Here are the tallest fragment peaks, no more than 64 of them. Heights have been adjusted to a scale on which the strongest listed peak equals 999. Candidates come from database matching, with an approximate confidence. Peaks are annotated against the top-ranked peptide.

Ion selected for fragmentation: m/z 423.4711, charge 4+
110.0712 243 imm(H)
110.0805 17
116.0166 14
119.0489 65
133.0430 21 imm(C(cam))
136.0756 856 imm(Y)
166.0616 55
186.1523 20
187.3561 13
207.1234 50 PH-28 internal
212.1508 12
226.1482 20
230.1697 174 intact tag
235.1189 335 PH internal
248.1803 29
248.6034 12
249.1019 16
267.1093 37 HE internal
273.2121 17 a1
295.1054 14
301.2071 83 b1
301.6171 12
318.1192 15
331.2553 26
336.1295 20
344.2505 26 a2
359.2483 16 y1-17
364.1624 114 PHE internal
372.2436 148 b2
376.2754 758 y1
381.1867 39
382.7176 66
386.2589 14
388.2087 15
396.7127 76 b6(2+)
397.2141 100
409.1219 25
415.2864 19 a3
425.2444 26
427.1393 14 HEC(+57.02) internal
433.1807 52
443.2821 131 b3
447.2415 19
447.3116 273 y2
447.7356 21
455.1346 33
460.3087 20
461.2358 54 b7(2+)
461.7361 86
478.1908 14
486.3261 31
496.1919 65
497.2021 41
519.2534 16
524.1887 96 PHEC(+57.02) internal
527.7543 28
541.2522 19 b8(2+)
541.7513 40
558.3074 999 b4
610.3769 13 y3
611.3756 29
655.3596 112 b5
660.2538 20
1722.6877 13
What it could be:
1. (+229.16)-AAADPHEC(+57.02)YAK(+229.16) - near certain, 99%
Mods: a TMT 6/10/11-plex tag on the N-terminus, carbamidomethylation on C8 and a TMT 6/10/11-plex tag on K11 | Elemental formula: C68[13C]8H117N17[15N]2O22S | Precursor error: +0.2 ppm | Matched intensity: 80% | Backbone bonds with an ion: 10 of 10 | Source protein: Albumin (ALB, P02768) | Position in protein: 386-396 | Cleavage: one end was not made by the enzyme | Order not shown by the fragments: none

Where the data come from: The sample originates from Homo sapiens. Experimental condition: material: vitreous humor. The peptides come from proteins digested with trypsin. Which instrument and fragmentation? Orbitrap Exploris 480 and HCD.